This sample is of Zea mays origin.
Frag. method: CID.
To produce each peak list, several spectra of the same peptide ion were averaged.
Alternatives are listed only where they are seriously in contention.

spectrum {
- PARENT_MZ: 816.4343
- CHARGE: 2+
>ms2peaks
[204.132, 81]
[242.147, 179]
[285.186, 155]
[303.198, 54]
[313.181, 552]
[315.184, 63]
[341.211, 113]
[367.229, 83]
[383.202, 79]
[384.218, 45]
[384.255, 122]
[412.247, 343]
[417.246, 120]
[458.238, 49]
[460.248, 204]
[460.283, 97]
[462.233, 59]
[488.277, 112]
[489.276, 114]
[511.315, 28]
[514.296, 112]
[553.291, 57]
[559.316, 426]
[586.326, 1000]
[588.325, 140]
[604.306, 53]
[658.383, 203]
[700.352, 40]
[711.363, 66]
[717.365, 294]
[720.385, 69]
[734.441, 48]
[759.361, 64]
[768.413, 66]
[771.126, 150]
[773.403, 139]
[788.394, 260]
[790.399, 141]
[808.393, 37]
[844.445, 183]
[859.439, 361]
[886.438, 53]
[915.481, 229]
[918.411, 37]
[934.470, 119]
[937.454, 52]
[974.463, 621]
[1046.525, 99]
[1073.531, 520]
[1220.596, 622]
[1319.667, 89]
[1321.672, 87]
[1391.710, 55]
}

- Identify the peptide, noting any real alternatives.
  1. VAAAVFVDAAMPWVGK, 0.99

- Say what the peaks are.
  y(2) 204.132; y(3) 303.198; y(4) 489.276; y(5) 586.326; y(6) 717.365; y(7) 788.394; y(8) 859.439; y(9) 974.463; y(10) 1073.531; y(11) 1220.596; y(12) 1319.667; b(3) 242.147; b(4) 313.181; b(5) 412.247; b(6) 559.316; b(7) 658.383; b(8) 773.403; b(9) 844.445; b(10) 915.481; b(11) 1046.525; y(3)-18 285.186; a(5) 384.255; int. PWV 383.202; int. AVFV 417.246

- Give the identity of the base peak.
  The m/z 586.326 peak is y(5), meaning the last 5 residues (PWVGK), charge 1+.